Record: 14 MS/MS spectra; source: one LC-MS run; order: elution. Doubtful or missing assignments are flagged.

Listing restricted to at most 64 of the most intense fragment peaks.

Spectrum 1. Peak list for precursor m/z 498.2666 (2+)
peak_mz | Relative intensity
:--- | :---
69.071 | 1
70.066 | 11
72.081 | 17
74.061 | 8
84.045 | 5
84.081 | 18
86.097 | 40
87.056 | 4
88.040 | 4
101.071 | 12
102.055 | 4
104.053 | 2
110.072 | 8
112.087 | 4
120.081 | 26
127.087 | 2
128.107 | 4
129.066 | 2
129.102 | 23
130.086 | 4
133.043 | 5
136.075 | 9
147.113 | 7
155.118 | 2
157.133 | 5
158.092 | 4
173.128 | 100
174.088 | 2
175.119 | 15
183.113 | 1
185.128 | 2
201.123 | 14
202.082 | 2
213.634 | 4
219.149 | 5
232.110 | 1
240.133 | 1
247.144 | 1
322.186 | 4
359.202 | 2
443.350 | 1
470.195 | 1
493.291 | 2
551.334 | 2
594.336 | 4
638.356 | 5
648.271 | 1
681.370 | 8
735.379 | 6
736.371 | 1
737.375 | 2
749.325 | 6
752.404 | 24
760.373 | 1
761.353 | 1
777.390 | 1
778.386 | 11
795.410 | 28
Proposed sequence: TVNSTK[Carbamyl]FR - 0.90
Molecular formula: C42H70N14O14
Calculated monoisotopic mass: 994.5196 Da
Error: -0.9 ppm
Cleavages seen: 6 of 7
Protein's organism: Dreissena polymorpha
Measured neutral mass: 994.519 Da
Stretches of unproven order: T1-V2
Fragment matches: 175.119 y1, 322.186 y2, 493.291 y3, 594.336 y4, 681.370 y5, 795.410 y6, 201.123 b2, 158.092 y1-NH3, 777.390 y6-H2O, 778.386 y6-NH3, 183.113 b2-H2O, 74.061 a1, 173.128 a2, 174.088 internal NS-CO, 202.082 internal NS, 72.081 imm. V, 87.056 imm. N, 112.087 imm. R-NH3, 120.081 imm. F

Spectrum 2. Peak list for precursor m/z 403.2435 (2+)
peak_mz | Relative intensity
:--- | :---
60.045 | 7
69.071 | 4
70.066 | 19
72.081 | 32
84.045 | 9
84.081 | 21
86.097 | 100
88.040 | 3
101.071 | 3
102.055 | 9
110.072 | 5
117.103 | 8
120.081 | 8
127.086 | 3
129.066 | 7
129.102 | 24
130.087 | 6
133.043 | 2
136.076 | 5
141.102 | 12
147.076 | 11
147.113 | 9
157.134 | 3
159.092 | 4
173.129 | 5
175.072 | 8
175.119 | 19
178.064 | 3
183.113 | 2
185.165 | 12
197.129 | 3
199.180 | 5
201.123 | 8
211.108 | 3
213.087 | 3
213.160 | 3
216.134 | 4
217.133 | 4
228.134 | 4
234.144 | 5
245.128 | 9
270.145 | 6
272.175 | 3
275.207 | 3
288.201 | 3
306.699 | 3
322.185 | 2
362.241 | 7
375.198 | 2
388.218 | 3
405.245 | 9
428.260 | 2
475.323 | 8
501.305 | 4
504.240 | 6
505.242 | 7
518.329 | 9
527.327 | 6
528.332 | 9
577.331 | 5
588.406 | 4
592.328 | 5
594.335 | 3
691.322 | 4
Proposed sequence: SSLLSK[Carbamyl]K - 0.55
Measured neutral mass: 804.472 Da
Fragment matches: 147.113 y1, 405.245 y3, 518.329 y4, 175.072 b2, 129.102 y1-H2O, 130.087 y1-NH3, 388.218 y3-NH3, 501.305 y4-NH3, 270.145 b3-H2O, 60.045 a1, 147.076 a2, 84.081 imm. K-NH3, 86.097 imm. L/I

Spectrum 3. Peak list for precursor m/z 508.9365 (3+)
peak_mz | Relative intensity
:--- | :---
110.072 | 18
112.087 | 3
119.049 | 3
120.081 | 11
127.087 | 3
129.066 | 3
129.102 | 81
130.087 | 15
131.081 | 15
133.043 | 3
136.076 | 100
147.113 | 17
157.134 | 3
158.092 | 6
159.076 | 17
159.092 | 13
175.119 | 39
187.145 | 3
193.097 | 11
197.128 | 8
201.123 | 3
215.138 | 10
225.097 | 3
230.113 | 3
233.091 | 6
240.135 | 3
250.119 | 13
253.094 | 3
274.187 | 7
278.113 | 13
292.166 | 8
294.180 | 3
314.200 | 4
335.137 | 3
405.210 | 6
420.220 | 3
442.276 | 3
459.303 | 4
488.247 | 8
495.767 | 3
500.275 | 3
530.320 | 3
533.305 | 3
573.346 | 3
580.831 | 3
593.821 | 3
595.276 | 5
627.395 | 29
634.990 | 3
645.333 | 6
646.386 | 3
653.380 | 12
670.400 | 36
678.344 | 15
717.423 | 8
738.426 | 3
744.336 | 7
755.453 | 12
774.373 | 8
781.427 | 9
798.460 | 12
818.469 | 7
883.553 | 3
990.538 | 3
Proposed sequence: TGYNYKQPNLK[Carbamyl]R - 0.85
Molecular formula: C67H105N21O20
Calculated monoisotopic mass: 1523.7845 Da
Error: +2.1 ppm
Cleavages seen: 6 of 11
Protein's organism: Dreissena polymorpha
Measured neutral mass: 1523.788 Da
Stretches of unproven order: T1-G2, Y3-K6, L10-K11
Fragment matches: 175.119 y1, 459.303 y3, 573.346 y4, 670.400 y5, 798.460 y6, 159.076 b2, 158.092 y1-NH3, 442.276 y3-NH3, 781.427 y6-NH3, 593.821 y9-NH3^2, 131.081 a2, 335.137 internal GYN, 112.087 imm. R-NH3, 136.076 imm. Y

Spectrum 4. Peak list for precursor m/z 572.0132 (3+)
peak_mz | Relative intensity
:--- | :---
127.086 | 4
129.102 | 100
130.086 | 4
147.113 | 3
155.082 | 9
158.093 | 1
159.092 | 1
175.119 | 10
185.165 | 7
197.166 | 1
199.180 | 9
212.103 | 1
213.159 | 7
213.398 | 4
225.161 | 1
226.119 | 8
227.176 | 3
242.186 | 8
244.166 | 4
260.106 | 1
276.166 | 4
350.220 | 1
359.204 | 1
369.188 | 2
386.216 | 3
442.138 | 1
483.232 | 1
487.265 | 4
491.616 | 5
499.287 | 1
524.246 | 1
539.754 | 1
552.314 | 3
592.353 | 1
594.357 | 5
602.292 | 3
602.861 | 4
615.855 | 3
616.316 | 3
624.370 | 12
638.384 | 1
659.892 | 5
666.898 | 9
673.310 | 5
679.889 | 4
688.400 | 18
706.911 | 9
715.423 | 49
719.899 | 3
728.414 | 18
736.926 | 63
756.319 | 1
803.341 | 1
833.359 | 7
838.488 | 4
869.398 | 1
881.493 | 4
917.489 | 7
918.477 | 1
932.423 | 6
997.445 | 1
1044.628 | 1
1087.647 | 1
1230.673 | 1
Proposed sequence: LKPGAPLRPK[Carbamyl]LNPNR - 0.85
Molecular formula: C76H132N26O19
Calculated monoisotopic mass: 1713.0162 Da
Error: +0.9 ppm
Cleavages seen: 7 of 14
Protein's organism: Dreissena polymorpha
Measured neutral mass: 1713.018 Da
Stretches of unproven order: L1-K2, P6-R8, P9-N12, P13-N14
Fragment matches: 175.119 y1, 386.216 y3, 881.493 y7, 624.370 y10^2, 659.892 y11^2, 688.400 y12^2, 736.926 y13^2, 491.616 y13^3, 242.186 b2, 158.093 y1-NH3, 369.188 y3-NH3, 483.232 y4-NH3, 615.855 y10-NH3^2, 679.889 y12-NH3^2, 728.414 y13-NH3^2, 225.161 b2-NH3, 226.119 internal PGA, 592.353 internal PGAPLR

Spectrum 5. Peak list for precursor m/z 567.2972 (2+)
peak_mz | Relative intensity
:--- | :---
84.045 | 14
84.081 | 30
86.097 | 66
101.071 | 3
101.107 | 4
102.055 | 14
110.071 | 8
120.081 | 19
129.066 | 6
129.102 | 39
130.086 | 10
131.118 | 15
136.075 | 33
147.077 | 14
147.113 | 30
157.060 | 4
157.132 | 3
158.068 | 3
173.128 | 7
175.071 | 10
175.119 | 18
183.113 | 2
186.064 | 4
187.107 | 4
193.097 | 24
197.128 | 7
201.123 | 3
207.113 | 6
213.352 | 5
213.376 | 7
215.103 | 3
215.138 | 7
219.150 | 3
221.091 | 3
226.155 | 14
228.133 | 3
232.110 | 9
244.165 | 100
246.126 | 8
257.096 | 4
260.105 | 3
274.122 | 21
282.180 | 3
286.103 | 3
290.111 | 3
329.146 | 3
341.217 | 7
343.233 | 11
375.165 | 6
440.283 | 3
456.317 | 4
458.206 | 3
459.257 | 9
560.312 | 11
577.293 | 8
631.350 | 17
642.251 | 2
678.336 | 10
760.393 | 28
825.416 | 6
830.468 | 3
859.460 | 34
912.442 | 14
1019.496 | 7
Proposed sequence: IC[Carbamidomethyl]VEAGAIGSR as its M+1 isotope - 0.99
Molecular formula: C46H81N15O16S
Calculated monoisotopic mass: 1131.5706 Da
Cleavages seen: 6 of 10
Measured neutral mass: 1132.580 Da (M+1 peak)
Stretches of unproven order: G6-S10
Fragment matches: 175.119 y1, 560.312 y6, 631.350 y7, 760.393 y8, 859.460 y9, 1019.496 y10, 274.122 b2, 246.126 a2, 329.146 internal EAGA, 84.045 imm. E-H2O, 86.097 imm. L/I, 102.055 imm. E

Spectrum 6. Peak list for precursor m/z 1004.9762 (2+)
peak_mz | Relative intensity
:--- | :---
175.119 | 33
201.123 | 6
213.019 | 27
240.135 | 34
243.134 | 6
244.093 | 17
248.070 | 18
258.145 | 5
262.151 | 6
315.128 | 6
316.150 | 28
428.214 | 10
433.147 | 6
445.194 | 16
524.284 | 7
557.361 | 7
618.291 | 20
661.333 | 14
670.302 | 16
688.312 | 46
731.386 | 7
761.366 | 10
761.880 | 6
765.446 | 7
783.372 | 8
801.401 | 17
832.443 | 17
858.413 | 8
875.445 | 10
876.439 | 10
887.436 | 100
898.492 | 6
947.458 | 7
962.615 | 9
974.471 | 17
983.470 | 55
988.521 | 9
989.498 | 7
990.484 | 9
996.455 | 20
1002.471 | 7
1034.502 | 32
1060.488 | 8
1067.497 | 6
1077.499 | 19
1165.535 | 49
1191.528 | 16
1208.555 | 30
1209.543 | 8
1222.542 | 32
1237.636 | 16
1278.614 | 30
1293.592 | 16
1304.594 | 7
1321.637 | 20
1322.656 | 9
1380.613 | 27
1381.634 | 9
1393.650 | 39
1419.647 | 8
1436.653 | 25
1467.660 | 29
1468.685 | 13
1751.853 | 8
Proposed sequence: LAQDLSSAGYDPEHYVSR as its M+1 isotope - 0.99
Molecular formula: C87H130N24O31
Calculated monoisotopic mass: 2006.9334 Da
Cleavages seen: 12 of 17
Protein's organism: Dreissena polymorpha
Measured neutral mass: 2007.938 Da (M+1 peak)
Stretches of unproven order: L1-D4, P12-E13, Y15-V16
Fragment matches: 175.119 y1, 262.151 y2, 524.284 y4, 661.333 y5, 887.436 y7, 1002.471 y8, 1165.535 y9, 1222.542 y10, 1293.592 y11, 1380.613 y12, 1467.660 y13, 428.214 b4, 315.128 internal AQD, 316.150 internal DLS

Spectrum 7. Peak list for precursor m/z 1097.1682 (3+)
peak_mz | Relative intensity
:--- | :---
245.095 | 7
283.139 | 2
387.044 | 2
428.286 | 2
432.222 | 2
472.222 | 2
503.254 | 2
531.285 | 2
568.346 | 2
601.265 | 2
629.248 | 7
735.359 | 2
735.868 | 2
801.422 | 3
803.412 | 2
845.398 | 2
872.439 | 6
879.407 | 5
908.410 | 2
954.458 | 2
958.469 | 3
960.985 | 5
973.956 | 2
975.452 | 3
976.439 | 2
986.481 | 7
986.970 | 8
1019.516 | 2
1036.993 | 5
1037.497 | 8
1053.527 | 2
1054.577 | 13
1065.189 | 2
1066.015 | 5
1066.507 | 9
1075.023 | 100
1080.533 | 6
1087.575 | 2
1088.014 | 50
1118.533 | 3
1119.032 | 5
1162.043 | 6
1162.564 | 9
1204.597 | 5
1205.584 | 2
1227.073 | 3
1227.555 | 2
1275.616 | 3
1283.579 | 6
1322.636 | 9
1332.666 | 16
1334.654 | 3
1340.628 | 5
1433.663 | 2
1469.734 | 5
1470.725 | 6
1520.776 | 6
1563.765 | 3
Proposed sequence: YGGSPM[Oxidation]LNESYTGPQGYHGAQGFAAAQVGAER as its M+2 isotope - 0.85
Molecular formula: C142H207N41O48S
Calculated monoisotopic mass: 3286.4738 Da
Cleavages seen: 13 of 31
Protein's organism: Dreissena polymorpha
Measured neutral mass: 3288.483 Da (M+2 peak)
Stretches of unproven order: Y1-L7, N8-E9, G13-Q15, G16-Y17, G19-A20, Q21-G22, F23-A24, A25-Q27, G29-R32
Fragment matches: 432.222 y4, 531.285 y5, 801.422 y8, 1019.516 y10, 1204.597 y12, 1332.666 y14, 1469.734 y15, 735.359 y15^2, 845.398 y17^2, 986.481 y20^2, 1036.993 y21^2, 1118.533 y22^2, 1162.043 y23^2, 1283.579 y25^2, 1037.497 y21^2 isotope, 1119.032 y22^2 isotope, 1470.725 y15 isotope

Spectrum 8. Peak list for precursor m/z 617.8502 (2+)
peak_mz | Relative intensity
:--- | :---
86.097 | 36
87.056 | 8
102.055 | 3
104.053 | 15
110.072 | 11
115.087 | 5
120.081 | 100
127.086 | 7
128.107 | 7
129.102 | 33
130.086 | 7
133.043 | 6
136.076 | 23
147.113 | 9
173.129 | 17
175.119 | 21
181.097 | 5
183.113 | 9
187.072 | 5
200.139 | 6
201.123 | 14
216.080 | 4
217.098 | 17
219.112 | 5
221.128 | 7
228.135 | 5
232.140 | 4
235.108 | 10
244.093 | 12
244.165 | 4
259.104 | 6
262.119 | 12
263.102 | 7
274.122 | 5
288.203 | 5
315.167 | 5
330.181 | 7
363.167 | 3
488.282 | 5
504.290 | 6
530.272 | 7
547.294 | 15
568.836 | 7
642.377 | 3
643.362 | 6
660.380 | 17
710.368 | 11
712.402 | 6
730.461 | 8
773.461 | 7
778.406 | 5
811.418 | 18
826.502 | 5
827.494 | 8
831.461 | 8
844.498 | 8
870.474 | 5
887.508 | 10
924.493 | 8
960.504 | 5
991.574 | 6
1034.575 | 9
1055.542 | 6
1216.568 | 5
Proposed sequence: VTFNLINSK[Carbamyl]R - 0.85
Molecular formula: C54H91N17O16
Calculated monoisotopic mass: 1233.6830 Da
Error: +2.3 ppm
Cleavages seen: 6 of 9
Protein's organism: Dreissena polymorpha
Measured neutral mass: 1233.686 Da
Stretches of unproven order: V1-T2, N7-K9
Fragment matches: 175.119 y1, 547.294 y4, 660.380 y5, 773.461 y6, 887.508 y7, 1034.575 y8, 201.123 b2, 530.272 y4-NH3, 870.474 y7-NH3, 183.113 b2-H2O, 330.181 b3-H2O, 173.129 a2, 200.139 internal NL-CO, 228.135 internal NL, 262.119 internal FN, 315.167 internal INS, 363.167 internal TFN, 86.097 imm. L/I, 87.056 imm. N, 120.081 imm. F

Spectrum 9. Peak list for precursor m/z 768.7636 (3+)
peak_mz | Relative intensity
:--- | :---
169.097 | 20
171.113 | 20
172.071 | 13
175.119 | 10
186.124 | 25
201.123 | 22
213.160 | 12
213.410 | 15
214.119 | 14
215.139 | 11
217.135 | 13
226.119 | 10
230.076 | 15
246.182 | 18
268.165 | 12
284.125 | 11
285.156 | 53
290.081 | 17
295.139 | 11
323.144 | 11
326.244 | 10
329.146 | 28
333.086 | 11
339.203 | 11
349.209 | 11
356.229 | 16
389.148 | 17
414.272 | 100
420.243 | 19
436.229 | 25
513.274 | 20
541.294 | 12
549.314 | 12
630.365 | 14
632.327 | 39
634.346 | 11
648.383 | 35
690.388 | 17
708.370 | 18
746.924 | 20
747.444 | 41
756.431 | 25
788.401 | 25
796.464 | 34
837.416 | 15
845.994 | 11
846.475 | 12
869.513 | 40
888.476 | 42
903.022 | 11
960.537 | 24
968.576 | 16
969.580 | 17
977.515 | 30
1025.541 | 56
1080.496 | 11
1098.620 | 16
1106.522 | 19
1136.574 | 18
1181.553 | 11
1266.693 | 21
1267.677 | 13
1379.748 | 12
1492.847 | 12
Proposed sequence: LGNVDNVVLLLQHGAKPDATTK as its M+1 isotope - 0.99
Molecular formula: C101H171N29O32
Calculated monoisotopic mass: 2302.2645 Da
Cleavages seen: 14 of 21
Protein's organism: Dreissena polymorpha
Measured neutral mass: 2303.269 Da (M+1 peak)
Stretches of unproven order: L1-G2, L11-Q12, G14-K16, P17-D18, T20-K22
Fragment matches: 349.209 y3, 420.243 y4, 632.327 y6, 888.476 y9, 1025.541 y10, 513.274 y10^2, 1266.693 y12, 1379.748 y13, 690.388 y13^2, 1492.847 y14, 746.924 y14^2, 796.464 y15^2, 845.994 y16^2, 903.022 y17^2, 960.537 y18^2, 171.113 b2, 285.156 b3, 436.229 y9-NH3^2, 1136.574 y11-NH3, 284.125 internal PDA, 323.144 internal QHG, 326.244 internal VLL, 329.146 internal NVD

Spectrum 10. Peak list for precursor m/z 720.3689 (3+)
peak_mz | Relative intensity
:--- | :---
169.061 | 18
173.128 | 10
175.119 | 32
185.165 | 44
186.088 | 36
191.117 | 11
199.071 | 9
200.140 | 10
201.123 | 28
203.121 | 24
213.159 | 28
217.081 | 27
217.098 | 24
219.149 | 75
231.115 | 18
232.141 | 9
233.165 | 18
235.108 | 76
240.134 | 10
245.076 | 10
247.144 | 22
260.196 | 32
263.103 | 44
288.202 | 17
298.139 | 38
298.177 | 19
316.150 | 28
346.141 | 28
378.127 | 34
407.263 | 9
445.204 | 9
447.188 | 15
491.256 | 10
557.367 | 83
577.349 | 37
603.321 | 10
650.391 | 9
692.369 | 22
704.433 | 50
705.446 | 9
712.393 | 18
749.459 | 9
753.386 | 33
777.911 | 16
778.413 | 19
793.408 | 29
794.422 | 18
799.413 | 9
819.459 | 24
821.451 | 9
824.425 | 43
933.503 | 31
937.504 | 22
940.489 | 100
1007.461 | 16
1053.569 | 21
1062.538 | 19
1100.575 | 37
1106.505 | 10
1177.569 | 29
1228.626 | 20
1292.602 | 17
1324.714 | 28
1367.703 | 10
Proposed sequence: GQVDSYDKNVIFTDAFIAR - 0.90
Molecular formula: C97H147N25O31
Calculated monoisotopic mass: 2158.0695 Da
Error: +7.1 ppm
Cleavages seen: 8 of 18
Measured neutral mass: 2158.085 Da
Stretches of unproven order: G1-Q2, V3-N9, A15-A18
Fragment matches: 175.119 y1, 577.349 y5, 692.369 y6, 793.408 y7, 940.489 y8, 1053.569 y9, 186.088 b2, 1007.461 b9, 1106.505 b10, 169.061 b2-NH3

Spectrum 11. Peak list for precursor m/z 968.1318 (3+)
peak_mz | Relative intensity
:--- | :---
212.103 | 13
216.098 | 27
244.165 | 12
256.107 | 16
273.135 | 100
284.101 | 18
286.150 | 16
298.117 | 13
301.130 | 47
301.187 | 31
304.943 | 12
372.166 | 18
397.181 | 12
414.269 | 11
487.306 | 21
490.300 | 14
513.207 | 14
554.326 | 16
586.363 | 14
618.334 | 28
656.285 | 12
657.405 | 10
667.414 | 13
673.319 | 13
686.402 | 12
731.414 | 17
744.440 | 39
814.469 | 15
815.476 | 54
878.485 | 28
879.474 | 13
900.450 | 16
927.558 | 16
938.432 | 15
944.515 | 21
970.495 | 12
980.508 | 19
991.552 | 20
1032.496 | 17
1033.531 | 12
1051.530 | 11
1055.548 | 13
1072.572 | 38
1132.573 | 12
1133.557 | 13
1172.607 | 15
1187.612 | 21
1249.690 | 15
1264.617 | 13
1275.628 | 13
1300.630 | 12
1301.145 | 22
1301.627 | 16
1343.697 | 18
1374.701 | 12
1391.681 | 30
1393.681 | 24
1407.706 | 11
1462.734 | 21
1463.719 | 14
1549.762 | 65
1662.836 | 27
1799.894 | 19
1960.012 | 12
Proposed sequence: NWADASTN[Deamidated]IQHISAGFDQEASAVLQAR as its M+1 isotope - 0.65; else NWADASTNIQHISAGFDQEASAVLQAR as its M+2 isotope - 0.15; else NWADASTNIQ[Deamidated]HISAGFDQEASAVLQAR as its M+1 isotope - 0.10
Deamidation and a 13C precursor both add about 1 Da.
Protein's organism: Dreissena polymorpha
Measured neutral mass: 2901.374 Da (M+1 peak)
Fragment matches (top candidate): 487.306 y4, 586.363 y5, 657.405 y6, 744.440 y7, 815.476 y8, 944.515 y9, 1072.572 y10, 1187.612 y11, 1391.681 y13, 1462.734 y14, 1549.762 y15, 1662.836 y16, 1799.894 y17, 900.450 y17^2, 1301.145 y25^2, 301.130 b2, 372.166 b3, 1055.548 y10-NH3, 284.101 b2-NH3, 273.135 a2, 216.098 internal SAG

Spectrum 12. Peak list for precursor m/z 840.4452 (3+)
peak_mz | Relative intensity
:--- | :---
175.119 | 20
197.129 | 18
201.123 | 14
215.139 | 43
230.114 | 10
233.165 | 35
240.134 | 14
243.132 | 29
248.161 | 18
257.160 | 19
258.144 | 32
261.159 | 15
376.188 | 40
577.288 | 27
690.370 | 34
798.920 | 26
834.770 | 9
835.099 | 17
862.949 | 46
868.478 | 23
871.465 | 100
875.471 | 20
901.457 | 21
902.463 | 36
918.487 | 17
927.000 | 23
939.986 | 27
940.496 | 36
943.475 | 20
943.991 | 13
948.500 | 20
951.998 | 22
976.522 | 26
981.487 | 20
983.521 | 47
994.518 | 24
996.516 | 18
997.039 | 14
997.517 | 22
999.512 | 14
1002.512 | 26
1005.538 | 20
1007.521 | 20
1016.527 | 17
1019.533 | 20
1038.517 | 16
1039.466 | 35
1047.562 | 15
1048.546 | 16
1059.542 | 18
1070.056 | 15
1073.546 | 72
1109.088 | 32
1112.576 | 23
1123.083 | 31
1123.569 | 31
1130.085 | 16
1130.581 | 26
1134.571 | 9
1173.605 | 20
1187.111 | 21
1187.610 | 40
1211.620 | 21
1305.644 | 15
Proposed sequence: FLDLQVGEDLPQAIRDELAVQK with a sodium ion in place of a proton (+21.982 Da) (unlocalised) - 0.40
Measured neutral mass: 2518.314 Da
Fragment matches: 951.998 y17^2, 1130.085 y20^2, 261.159 b2, 376.188 b3, 902.463 b8, 1039.466 b9, 981.487 b17^2, 1073.546 b19^2, 1123.083 b20^2, 1187.111 b21^2, 257.160 y2-H2O, 258.144 y2-NH3, 943.475 y17-NH3^2, 1007.521 y18-NH3^2, 233.165 a2, 834.770 precursor-NH3^3, 835.099 precursor-NH3^3 isotope, 1130.581 y20^2 isotope, 1187.610 b21^2 isotope

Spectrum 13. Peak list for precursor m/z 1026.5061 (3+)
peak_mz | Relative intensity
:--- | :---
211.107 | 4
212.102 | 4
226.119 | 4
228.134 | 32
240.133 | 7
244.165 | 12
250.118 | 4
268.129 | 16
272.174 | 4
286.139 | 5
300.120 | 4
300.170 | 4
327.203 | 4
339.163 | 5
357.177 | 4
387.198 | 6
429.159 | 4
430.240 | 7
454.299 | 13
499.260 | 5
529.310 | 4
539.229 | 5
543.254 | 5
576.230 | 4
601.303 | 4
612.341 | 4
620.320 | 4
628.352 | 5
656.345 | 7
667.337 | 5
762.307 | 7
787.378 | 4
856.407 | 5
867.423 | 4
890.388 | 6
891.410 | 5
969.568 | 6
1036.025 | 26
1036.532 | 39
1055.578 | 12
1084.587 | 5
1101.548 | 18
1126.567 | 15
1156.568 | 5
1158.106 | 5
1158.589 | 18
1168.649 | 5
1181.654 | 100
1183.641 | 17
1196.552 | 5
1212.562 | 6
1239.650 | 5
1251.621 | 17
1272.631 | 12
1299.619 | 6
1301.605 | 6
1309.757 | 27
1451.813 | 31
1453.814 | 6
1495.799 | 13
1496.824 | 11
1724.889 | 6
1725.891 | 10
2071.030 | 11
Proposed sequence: SMPSTAWLMPSDEFWKPDEVLVVSPAR as its M+2 isotope - 0.90
Molecular formula: C140H211N33O41S2
Calculated monoisotopic mass: 3074.4882 Da
Cleavages seen: 10 of 26
Protein's organism: Dreissena polymorpha
Measured neutral mass: 3076.496 Da (M+2 peak)
Stretches of unproven order: S1-W7, P10-F14, E19-V22, S24-R27
Fragment matches: 430.240 y4, 529.310 y5, 969.568 y9, 1084.587 y10, 1181.654 y11, 1309.757 y12, 1495.799 y13, 2071.030 y18, 1036.025 y18^2, 1101.548 y19^2, 1158.106 y20^2, 856.407 b8-H2O, 268.129 internal PST-H2O, 286.139 internal PST, 300.120 internal PSD, 357.177 internal PSTA, 429.159 internal PSDE, 543.254 internal PSTAW, 576.230 internal PSDEF, 762.307 internal PSDEFW, 1036.532 y18^2 isotope

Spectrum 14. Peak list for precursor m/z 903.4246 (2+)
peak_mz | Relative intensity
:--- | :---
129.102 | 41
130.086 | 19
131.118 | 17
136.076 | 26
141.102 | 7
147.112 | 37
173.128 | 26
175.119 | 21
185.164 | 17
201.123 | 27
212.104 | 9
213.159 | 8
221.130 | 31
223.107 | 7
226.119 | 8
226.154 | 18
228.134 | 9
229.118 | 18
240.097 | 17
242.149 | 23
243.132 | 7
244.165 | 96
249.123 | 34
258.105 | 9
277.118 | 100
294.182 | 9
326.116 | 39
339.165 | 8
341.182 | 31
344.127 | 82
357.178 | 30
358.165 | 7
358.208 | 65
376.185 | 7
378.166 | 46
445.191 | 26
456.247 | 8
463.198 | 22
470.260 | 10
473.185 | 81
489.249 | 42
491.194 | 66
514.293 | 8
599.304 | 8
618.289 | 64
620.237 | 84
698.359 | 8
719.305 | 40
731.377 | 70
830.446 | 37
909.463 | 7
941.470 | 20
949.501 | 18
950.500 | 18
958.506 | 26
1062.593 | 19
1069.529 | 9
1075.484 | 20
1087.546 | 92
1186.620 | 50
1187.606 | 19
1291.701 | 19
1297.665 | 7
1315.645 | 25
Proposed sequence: C[Pyro-carbamidomethyl]VTFEVEQVIEMNPK - 0.70
Measured neutral mass: 1804.835 Da
Fragment matches: 147.112 y1, 244.165 y2, 358.208 y3, 489.249 y4, 618.289 y5, 731.377 y6, 830.446 y7, 958.506 y8, 1087.546 y9, 1186.620 y10, 1315.645 y11, 344.127 b3, 491.194 b4, 620.237 b5, 719.305 b6, 1075.484 b9, 129.102 y1-H2O, 130.086 y1-NH3, 226.154 y2-H2O, 341.182 y3-NH3, 941.470 y8-NH3, 1069.529 y9-H2O, 326.116 b3-H2O, 473.185 b4-H2O, 463.198 a4, 173.128 internal VT-CO, 185.164 internal VI-CO, 201.123 internal VT, 212.104 internal NP, 213.159 internal VI, 221.130 internal TF-CO, 228.134 internal QV, 229.118 internal EV, 243.132 internal IE, 249.123 internal TF, 277.118 internal FE, 339.165 internal VEQ-H2O, 357.178 internal VEQ, 376.185 internal FEV, 378.166 internal TFE, 456.247 internal VEQV, 470.260 internal EQVI

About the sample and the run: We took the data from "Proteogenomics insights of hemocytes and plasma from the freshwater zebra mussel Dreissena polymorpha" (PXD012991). Sampled organism(s): Dreissena polymorpha. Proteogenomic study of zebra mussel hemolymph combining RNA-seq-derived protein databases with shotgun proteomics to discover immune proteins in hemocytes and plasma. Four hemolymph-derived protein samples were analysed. Digestion enzyme: trypsin. The mass spectrometer was Q Exactive.